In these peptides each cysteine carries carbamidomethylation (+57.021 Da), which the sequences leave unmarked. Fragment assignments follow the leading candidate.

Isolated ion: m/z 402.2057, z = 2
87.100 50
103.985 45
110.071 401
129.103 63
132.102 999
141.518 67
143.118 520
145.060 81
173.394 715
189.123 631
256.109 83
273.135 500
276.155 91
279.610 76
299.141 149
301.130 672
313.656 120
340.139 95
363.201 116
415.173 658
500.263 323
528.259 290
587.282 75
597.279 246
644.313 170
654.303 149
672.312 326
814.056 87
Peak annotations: 132.102 -> y(1)+; 189.123 -> y(2)+; 276.155 -> y(3)+; 301.130 -> b(2)+; 415.173 -> b(4)+; 528.259 -> b(5)+; 672.312 -> b(7)+; 340.139 -> b(3)-H2O+; 597.279 -> b(6)-H2O+; 299.141 -> b(6)-H2O++; 654.303 -> b(7)-H2O+; 273.135 -> a(2)+; 500.263 -> a(5)+; 644.313 -> a(7)+; 145.060 -> int(SG); 110.071 -> imm(H)
Possible sequences:
- HYGGLSGL, probability 99%
Modifications: none
Molecular formula: C36H54N10O11
Calculated monoisotopic mass: 802.3974 Da
Precursor error: -0.6 ppm
Share of listed intensity explained: 74%
Protein match: 2,3-bisphosphoglycerate-dependent phosphoglycerate mutase (gpmA, A0A0D8FVC7)
Neutral mass: 802.397 Da
Stretches of unproven order: H1-Y2

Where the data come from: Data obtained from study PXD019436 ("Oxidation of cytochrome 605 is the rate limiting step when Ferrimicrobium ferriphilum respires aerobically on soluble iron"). Taxonomy: Ferrimicrobium acidiphilum DSM 19497. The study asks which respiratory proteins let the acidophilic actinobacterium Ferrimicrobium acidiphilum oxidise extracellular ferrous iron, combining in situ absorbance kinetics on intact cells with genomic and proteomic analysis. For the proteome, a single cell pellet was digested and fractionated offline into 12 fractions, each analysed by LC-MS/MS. Peptides were generated by digestion with trypsin. Tandem mass spectra were obtained on Orbitrap Fusion by means of HCD fragmentation.